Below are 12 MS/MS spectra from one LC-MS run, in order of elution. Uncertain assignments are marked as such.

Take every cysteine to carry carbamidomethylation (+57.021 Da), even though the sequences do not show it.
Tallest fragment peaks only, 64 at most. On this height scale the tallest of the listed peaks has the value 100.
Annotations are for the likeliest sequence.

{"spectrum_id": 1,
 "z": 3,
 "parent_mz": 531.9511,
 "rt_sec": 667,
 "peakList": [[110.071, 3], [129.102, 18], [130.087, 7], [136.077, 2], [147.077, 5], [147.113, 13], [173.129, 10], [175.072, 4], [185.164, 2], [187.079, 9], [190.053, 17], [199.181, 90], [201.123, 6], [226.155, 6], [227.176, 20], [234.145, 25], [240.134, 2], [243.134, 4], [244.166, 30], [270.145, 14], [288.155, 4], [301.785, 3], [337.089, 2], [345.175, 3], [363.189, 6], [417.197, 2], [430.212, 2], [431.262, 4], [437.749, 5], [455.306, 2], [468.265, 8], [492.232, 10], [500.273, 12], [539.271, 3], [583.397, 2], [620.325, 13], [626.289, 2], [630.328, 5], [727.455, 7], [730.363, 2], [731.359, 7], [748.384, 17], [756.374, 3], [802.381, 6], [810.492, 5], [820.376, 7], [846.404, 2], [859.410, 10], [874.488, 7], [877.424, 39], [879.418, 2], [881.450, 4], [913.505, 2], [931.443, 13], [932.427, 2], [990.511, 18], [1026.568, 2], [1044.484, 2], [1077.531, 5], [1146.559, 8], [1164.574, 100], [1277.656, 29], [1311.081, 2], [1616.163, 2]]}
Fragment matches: -
Peptide candidates: none found

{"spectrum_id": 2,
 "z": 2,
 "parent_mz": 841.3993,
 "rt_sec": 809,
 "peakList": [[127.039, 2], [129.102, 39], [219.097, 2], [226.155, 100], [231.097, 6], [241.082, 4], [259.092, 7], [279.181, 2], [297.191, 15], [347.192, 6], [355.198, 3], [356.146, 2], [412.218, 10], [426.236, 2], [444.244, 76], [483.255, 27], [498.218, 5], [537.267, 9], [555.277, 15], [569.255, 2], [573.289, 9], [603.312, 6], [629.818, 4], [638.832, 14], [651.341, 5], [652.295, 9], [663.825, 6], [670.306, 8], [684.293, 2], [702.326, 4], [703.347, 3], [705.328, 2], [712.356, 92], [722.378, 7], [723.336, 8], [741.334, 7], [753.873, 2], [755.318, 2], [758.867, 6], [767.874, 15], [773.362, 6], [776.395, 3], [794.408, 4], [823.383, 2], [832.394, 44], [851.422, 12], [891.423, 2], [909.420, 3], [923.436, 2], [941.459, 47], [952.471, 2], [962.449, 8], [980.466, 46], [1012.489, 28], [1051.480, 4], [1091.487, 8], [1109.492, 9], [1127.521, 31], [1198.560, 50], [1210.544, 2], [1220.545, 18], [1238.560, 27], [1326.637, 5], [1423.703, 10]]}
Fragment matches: -
Peptide candidates: unassigned

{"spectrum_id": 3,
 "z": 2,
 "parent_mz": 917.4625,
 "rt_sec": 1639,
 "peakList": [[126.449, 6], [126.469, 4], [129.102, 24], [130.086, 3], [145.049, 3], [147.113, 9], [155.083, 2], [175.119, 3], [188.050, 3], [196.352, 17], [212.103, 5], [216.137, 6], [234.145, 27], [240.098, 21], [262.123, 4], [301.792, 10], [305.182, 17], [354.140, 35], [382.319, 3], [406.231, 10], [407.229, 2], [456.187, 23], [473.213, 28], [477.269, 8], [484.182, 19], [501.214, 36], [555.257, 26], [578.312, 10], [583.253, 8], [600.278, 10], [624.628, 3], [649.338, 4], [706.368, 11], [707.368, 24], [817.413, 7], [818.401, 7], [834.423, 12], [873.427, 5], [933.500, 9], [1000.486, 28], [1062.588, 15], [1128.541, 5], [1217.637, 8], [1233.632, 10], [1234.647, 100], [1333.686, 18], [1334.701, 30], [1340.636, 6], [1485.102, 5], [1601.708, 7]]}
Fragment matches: -
Peptide candidates: unassigned

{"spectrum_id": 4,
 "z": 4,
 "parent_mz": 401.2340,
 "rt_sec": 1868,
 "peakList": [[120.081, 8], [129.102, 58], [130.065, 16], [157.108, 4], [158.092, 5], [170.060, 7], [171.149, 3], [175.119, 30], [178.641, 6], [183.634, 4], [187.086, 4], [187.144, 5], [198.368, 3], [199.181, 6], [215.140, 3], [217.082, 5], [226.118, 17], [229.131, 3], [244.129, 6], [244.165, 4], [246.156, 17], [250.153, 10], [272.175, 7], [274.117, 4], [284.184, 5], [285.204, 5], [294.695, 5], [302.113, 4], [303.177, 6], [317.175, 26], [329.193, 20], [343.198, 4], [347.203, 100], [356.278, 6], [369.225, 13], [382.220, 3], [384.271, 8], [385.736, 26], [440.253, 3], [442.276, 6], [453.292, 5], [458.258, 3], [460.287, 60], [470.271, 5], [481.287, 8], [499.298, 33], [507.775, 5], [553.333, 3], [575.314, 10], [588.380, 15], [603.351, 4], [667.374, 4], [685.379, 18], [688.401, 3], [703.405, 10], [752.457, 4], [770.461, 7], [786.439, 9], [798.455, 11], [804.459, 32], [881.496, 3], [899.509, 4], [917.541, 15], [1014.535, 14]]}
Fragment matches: -
Peptide candidates: no reliable match

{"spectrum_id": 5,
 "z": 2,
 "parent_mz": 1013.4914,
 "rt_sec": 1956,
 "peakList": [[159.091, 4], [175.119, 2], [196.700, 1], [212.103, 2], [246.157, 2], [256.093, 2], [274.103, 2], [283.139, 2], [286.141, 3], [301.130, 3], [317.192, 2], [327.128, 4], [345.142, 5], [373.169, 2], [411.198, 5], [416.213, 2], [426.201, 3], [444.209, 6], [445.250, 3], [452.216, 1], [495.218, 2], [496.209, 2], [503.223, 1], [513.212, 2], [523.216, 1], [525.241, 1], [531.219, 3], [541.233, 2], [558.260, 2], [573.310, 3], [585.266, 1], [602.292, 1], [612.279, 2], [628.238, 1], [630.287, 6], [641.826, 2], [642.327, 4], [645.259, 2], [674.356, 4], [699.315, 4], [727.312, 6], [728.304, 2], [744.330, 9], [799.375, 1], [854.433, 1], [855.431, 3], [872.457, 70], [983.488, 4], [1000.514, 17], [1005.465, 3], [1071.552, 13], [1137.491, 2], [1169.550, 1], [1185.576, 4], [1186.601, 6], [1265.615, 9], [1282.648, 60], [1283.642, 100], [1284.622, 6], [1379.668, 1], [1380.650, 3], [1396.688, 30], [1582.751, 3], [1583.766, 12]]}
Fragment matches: -
Peptide candidates: unassigned

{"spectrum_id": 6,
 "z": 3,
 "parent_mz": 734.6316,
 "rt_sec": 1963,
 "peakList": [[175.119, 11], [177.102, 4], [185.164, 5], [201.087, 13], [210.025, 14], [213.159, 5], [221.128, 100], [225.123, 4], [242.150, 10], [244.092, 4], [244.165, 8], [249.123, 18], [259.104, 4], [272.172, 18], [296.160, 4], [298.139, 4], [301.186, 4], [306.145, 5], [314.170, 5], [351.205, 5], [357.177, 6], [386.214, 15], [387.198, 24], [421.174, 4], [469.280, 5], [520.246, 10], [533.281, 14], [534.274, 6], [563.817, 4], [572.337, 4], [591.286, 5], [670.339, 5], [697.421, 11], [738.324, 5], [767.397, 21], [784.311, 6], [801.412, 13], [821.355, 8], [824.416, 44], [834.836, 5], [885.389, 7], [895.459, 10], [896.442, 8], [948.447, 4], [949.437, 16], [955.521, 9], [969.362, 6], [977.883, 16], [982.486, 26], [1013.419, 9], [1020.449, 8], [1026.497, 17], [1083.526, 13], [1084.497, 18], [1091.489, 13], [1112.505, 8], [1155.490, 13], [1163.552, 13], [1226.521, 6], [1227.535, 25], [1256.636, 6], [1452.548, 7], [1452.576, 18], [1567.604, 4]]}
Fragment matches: -
Peptide candidates: unassigned
A peptide near this m/z would explain some peaks: EAIAAQM(+15.99)M(+15.99)GFPDR, 2+, precursor 734.83. Ions: 175.12 = y1; 201.09 = b2; 314.17 = b3; 387.20 = y3; 591.29 = y5; 738.32 = y6; 1013.42 = y8; 1155.49 = y10

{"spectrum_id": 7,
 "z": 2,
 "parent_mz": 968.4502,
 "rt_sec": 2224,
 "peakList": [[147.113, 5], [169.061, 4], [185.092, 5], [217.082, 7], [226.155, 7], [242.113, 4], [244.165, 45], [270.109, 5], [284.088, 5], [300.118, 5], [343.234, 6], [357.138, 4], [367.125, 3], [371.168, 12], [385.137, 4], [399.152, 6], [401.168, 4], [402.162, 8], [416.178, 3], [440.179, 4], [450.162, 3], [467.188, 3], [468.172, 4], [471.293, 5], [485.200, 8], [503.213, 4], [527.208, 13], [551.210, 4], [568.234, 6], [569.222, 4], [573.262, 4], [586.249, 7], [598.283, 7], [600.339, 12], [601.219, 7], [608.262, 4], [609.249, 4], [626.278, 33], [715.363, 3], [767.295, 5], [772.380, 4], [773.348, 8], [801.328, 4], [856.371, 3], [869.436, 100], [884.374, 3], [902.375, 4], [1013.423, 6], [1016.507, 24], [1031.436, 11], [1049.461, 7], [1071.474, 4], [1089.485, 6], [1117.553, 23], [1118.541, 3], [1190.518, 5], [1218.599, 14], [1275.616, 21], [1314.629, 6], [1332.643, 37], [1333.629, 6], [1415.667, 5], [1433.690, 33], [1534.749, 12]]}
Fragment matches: -
Peptide candidates: unidentified

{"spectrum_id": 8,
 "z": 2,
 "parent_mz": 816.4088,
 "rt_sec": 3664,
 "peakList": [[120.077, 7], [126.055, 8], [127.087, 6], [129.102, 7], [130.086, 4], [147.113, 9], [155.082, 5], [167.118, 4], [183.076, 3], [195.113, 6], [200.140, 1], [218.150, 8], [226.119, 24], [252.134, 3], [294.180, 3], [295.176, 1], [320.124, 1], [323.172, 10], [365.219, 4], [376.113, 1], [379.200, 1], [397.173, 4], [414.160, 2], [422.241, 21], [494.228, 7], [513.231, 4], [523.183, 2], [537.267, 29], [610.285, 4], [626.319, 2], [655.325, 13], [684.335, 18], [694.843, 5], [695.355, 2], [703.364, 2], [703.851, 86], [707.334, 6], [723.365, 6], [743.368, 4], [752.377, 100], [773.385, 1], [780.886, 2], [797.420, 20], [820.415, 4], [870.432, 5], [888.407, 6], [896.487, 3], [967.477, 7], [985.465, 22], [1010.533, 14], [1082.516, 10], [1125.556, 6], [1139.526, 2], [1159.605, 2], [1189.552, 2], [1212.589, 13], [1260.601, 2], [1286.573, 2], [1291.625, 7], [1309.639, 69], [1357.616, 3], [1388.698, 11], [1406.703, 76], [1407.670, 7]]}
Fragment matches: -
Peptide candidates: no confident match

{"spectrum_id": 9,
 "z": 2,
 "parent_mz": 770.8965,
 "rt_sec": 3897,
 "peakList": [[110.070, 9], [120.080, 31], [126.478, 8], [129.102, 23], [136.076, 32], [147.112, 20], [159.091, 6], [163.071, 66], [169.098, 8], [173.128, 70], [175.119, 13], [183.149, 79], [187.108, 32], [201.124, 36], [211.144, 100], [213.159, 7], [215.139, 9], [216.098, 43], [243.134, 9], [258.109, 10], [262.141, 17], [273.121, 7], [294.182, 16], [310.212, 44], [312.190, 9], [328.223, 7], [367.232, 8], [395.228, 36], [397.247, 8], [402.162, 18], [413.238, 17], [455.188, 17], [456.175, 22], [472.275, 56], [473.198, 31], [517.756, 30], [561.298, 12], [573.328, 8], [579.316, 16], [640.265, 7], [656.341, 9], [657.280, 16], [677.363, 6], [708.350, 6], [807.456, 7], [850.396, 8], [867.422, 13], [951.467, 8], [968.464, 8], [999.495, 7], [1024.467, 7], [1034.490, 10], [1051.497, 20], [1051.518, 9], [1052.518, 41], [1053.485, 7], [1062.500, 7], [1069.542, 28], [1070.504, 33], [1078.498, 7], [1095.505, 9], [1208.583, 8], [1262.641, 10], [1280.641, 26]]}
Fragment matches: -
Peptide candidates: unidentified

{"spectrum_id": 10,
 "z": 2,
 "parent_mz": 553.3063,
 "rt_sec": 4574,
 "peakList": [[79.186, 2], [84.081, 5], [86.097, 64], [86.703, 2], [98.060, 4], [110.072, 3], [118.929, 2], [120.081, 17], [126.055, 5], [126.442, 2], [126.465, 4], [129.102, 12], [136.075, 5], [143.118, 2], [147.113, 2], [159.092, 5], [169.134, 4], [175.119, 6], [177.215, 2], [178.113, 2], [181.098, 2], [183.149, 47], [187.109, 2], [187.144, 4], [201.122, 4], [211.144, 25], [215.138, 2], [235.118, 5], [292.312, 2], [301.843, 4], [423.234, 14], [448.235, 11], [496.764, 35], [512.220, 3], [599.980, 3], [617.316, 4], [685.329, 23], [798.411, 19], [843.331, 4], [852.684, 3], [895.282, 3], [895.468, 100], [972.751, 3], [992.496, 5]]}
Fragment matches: -
Peptide candidates: unknown

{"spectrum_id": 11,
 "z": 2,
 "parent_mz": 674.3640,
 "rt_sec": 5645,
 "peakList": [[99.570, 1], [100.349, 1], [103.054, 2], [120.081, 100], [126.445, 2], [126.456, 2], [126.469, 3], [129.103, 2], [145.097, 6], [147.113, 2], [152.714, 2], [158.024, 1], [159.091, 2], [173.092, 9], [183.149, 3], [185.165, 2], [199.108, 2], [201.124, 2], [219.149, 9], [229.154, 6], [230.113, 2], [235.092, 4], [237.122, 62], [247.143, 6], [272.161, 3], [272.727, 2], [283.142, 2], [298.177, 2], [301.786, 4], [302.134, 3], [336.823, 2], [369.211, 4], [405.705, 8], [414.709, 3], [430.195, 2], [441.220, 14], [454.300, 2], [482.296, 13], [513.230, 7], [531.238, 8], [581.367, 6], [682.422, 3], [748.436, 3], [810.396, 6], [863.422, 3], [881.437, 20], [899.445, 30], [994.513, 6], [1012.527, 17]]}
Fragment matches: -
Peptide candidates: not identified

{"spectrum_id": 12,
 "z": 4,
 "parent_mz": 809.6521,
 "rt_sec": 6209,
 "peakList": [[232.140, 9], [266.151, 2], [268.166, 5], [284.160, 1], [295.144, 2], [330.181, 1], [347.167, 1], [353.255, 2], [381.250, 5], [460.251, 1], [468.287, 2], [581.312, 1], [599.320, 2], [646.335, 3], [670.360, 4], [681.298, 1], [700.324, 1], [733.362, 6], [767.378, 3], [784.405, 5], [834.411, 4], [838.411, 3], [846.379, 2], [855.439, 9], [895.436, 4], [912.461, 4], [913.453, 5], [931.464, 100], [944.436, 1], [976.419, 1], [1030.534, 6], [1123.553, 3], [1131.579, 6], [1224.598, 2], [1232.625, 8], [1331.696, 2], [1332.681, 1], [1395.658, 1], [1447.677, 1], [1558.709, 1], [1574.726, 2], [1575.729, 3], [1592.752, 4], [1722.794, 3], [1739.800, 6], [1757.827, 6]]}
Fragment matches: -
Peptide candidates: no reliable match

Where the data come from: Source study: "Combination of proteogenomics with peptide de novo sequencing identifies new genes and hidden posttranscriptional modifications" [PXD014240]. Taxonomy: Sordaria macrospora. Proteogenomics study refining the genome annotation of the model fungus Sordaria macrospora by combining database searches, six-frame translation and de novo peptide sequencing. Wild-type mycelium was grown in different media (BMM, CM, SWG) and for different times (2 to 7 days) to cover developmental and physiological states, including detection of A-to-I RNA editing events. The proteins were cleaved with trypsin.